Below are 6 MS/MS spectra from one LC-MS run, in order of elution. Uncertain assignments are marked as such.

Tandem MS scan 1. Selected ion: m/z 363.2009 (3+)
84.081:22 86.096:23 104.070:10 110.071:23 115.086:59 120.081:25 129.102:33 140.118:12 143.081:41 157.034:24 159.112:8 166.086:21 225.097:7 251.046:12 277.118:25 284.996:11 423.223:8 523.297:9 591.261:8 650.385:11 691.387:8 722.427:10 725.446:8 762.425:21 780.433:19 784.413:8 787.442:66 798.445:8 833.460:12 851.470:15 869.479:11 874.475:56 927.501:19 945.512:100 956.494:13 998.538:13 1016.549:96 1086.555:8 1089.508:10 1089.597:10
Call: AAASHKVKEF
Chance of being right: 0.98
Calculated mass: 1086.5822 Da
Bonds covered: 7 of 9
Source protein: Serine/threonine-protein phosphatase 2A 65 kDa regulatory subunit A alpha isoform (PPP2R1A, P30153)
Position in protein: 300-309
Peaks accounted for:
166.086: y(1)+
423.223: y(3)+
650.385: y(5)+
787.442: y(6)+
874.475: y(7)+
945.512: y(8)+
1016.549: y(9)+
143.081: b(2)+
277.118: y(2)-H2O+
927.501: y(8)-H2O+
998.538: y(9)-H2O+
115.086: a(2)+
225.097: int(SH)
84.081: imm(K-NH3)
110.071: imm(H)
120.081: imm(F)

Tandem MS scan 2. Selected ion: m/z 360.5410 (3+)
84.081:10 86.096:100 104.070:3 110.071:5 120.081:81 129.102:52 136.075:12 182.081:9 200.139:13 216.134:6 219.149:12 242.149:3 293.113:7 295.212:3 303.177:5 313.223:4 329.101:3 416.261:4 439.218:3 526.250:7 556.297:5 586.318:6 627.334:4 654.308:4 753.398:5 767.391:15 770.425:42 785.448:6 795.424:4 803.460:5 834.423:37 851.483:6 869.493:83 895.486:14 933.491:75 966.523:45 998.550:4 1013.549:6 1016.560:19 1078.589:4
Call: IAKLQSKEY
Chance of being right: 0.99
Calculated mass: 1078.6023 Da
Bonds covered: 7 of 8
Source protein: ATP-dependent RNA helicase DHX15 (DHX15, O43143)
Position in protein: 784-792
Peaks accounted for:
182.081: y(1)+
439.218: y(3)+
526.250: y(4)+
654.308: y(5)+
767.391: y(6)+
895.486: y(7)+
966.523: y(8)+
313.223: b(3)+
293.113: y(2)-H2O+
295.212: b(3)-H2O+
84.081: imm(K-NH3)
86.096: imm(L/I)
136.075: imm(Y)

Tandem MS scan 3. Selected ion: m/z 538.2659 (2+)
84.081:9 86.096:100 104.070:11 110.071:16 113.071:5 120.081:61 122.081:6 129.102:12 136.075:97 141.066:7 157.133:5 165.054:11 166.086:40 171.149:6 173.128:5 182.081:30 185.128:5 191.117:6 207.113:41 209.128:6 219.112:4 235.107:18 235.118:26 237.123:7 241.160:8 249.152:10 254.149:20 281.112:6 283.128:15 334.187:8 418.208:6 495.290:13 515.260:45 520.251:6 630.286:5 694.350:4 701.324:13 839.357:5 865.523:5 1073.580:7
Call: unassigned

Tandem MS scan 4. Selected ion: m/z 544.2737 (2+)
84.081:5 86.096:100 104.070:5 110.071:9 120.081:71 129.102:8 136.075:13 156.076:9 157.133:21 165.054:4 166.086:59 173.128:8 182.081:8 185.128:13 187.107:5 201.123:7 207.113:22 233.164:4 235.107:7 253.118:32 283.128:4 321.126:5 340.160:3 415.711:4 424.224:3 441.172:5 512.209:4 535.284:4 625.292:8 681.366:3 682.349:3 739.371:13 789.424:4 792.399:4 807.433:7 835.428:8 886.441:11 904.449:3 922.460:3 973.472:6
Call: IASDHTPLSF
Chance of being right: 0.80
Peaks accounted for:
166.086: y(1)+
253.118: y(2)+
185.128: b(2)+
625.292: b(6)+
835.428: b(8)+
922.460: b(9)+
235.107: y(2)-H2O+
904.449: b(9)-H2O+
157.133: a(2)+
807.433: a(8)+
173.128: int(LS-CO)
201.123: int(LS)
441.172: int(SDHT)
86.096: imm(L/I)
110.071: imm(H)
120.081: imm(F)

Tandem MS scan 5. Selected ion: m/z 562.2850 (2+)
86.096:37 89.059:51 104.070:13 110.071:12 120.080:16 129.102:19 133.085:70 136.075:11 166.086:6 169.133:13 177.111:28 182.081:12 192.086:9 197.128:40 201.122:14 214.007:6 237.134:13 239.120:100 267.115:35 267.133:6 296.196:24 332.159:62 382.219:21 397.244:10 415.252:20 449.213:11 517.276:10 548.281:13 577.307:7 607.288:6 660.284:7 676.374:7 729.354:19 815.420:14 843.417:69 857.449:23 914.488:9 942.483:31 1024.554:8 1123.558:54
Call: no reliable match

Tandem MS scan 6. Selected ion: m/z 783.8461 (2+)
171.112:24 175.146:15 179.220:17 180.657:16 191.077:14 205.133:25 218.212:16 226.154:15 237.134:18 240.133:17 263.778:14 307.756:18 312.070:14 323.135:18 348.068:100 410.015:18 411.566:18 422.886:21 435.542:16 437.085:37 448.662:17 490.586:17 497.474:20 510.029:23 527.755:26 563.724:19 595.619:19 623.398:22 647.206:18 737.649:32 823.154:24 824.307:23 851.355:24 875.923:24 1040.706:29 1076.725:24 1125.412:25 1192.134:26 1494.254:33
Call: no peptide assigned

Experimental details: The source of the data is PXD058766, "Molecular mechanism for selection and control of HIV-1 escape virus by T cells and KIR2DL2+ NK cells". Organisms in this study: Homo sapiens and Human immunodeficiency virus 1. HLA class I-peptide complexes immunoprecipitated with W6/32 from infected cells, acid-eluted, RP-HPLC pre-fractionated into odd/even pools; nanoLC C18 60 min gradient, Q Exactive HF-X DDA, HCD. Sample details: strain: CD4.221-C*12:02; material: B lymphoblastoid cells; treatment: HIV-1 NL4-3 infection; genotype: virus wild type; time: 3 days post infection; extract: HLA class I peptides (W6/32 immunoprecipitation); fraction: odd fraction pool. No protease was used to prepare these peptides.